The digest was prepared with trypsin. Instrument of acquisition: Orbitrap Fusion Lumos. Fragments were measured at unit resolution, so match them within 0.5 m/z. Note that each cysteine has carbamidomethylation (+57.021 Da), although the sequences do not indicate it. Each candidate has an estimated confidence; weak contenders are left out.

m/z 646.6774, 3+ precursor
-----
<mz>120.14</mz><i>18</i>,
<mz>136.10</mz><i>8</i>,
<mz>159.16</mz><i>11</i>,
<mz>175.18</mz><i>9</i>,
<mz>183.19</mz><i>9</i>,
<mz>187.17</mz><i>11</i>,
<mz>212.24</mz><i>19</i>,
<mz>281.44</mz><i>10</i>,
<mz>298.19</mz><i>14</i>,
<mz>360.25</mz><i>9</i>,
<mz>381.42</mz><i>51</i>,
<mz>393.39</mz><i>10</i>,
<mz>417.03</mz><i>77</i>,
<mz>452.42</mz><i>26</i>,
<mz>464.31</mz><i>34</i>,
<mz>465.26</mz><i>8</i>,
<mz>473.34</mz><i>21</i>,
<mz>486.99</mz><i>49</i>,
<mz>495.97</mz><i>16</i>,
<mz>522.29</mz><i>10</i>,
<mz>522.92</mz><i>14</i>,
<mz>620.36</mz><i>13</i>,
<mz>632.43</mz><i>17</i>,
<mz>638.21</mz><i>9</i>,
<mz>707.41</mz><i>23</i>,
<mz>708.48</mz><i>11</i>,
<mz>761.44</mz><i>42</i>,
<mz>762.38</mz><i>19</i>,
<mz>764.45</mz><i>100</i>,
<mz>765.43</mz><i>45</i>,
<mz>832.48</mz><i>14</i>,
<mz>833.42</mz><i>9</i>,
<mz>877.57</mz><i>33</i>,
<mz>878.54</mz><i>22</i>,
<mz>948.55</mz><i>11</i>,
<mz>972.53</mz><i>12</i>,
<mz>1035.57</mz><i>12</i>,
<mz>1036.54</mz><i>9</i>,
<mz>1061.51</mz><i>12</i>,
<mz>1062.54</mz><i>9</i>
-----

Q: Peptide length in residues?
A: The peptide is 20 residues long.

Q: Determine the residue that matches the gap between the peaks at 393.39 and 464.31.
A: The residue matching the gap of 70.92 is alanine (A), residue mass 71.04.

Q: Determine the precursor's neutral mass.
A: A neutral mass of 1937.010 Da follows from (m/z − 1.00728) × 3.

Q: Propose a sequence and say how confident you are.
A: HVGVAPAEAASALGSFINAR - firm, 99%

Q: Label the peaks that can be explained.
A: 175.18: y1 +R, 360.25: y3 +NA, 473.34: y4 +I, 620.36: y5 +F, 707.41: y6 +S, 764.45: y7 +G, 877.57: y8 +L, 948.55: y9 +A, 1035.57: y10 +S, 393.39: b4, 464.31: b5 +A, 281.44: b6(2+) +P, 632.43: b7 +A, 761.44: b8 +E, 381.42: b8(2+), 832.48: b9 +A, 417.03: b9(2+), 452.42: b10(2+) +A, 495.97: b11(2+) +S, 1061.51: b12 +A, 972.53: b11-H2O, 486.99: b11-H2O(2+), 522.29: b12-H2O(2+), 120.14: F immonium, 465.26: b5 13C, 708.48: y6 13C, 762.38: b8 13C, 765.43: y7 13C, 833.42: b9 13C, 878.54: y8 13C, 1036.54: y10 13C, 1062.54: b12 13C

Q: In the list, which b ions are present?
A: b4, b5, b6, b7, b8, b9, b10, b11 and b12.

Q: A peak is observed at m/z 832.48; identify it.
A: m/z 832.48 is identified as b9, representing the first 9 residues (HVGVAPAEA), charge 1+.